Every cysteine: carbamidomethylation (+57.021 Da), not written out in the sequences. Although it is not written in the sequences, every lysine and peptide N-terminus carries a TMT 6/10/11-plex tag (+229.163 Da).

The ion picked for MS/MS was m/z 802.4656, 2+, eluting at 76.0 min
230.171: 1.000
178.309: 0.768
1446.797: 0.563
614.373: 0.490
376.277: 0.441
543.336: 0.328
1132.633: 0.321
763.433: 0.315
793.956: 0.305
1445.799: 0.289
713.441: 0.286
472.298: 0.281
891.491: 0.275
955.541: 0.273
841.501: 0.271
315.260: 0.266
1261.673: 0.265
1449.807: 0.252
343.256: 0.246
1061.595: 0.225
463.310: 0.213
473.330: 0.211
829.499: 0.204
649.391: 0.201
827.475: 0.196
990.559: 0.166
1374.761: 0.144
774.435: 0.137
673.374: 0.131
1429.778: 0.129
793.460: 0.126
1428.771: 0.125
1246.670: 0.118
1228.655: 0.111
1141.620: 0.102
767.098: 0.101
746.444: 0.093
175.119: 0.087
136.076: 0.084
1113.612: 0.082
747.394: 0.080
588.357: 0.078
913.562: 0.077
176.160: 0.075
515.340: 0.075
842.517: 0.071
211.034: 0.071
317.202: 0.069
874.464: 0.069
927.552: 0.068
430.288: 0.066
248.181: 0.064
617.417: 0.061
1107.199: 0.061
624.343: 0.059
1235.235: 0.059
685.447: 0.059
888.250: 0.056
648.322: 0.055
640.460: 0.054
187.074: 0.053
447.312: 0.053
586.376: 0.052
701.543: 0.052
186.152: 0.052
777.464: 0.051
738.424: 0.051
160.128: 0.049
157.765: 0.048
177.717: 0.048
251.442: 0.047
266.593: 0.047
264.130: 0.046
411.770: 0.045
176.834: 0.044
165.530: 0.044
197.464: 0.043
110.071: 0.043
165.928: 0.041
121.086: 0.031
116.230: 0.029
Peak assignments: 376.277 y1 +K | 463.310 y2 +S | 649.391 y3 +W | 763.433 y4 +N | 891.491 y5 +Q | 990.559 y6 +V | 1061.595 y7 +A | 1132.633 y8 +A | 1261.673 y9 +E | 343.256 b1 +I | 472.298 b2 +E | 543.336 b3 +A | 614.373 b4 +A | 713.441 b5 +V | 841.501 b6 +Q | 955.541 b7 +N | 1141.620 b8 +W | 1228.655 b9 +S | 874.464 y5-NH3 | 315.260 a1 | 515.340 a3 | 586.376 a4 | 685.447 a5 | 927.552 a7 | 793.460 precursor-H2O²⁺ | 793.956 precursor-NH3²⁺ | 230.171 cleaved tag
Proposed peptides:
- IEAAVQNWSK - 0.99
Elemental formula: C67[13C]8H120N16[15N]2O20
Monoisotopic mass: 1602.9135 Da
Share of listed intensity explained: 55%
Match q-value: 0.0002
Protein's organism: Arabidopsis thaliana
Stretches of unproven order: none

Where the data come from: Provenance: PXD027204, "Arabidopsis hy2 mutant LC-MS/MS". organism=Arabidopsis thaliana. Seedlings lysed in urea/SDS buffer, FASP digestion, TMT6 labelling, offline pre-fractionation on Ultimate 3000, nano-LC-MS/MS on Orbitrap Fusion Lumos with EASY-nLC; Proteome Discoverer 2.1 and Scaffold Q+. Sample conditions: strain: Col-4; material: seedlings; genotype: wild type; medium: half-strength Murashige and Skoog, 1% sucrose, agar; fraction: 5. Proteolytic enzyme: trypsin. The measurements used Orbitrap Fusion Lumos as the mass spectrometer and HCD for fragmentation.